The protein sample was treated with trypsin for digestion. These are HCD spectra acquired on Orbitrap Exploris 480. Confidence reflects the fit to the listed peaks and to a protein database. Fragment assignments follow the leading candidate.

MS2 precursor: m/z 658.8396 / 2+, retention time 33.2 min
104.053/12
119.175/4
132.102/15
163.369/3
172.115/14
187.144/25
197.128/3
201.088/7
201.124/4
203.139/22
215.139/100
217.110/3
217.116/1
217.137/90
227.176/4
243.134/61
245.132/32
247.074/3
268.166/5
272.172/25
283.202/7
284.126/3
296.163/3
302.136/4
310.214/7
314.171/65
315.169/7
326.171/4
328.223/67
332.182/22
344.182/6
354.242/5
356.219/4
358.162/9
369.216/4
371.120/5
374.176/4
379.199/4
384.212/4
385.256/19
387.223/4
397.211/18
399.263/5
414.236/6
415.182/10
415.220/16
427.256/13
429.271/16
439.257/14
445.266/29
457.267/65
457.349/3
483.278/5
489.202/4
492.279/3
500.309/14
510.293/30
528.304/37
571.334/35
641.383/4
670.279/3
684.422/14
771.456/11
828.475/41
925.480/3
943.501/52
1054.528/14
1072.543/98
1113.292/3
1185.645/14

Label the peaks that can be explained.
m/z 104.053: immonium M
m/z 217.137: a2
m/z 245.132: b2
m/z 272.172: y2
m/z 358.162: internal LED
m/z 374.176: b3
m/z 385.256: y3
m/z 415.182: internal LEDG
m/z 489.202: b4
m/z 571.334: y4
m/z 684.422: y5
m/z 771.456: y6
m/z 828.475: y7
m/z 943.501: y8
m/z 1054.528: y9-H2O
m/z 1072.543: y9

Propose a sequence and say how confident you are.
MLEDGSIWLPR
Posterior probability: 0.99

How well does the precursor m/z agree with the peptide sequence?
We calculate m/z 658.8370, so the error is +3.9 ppm.

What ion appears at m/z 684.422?
m/z 684.422 is labelled y5, which refers to the last 5 residues (IWLPR), charge 1+.

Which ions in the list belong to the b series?
b2, b3 and b4.

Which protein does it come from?
Tyrosine--tRNA ligase (tyrS, A0A1M5BXM4, Desulfofundulus australicus), residues 339 to 349.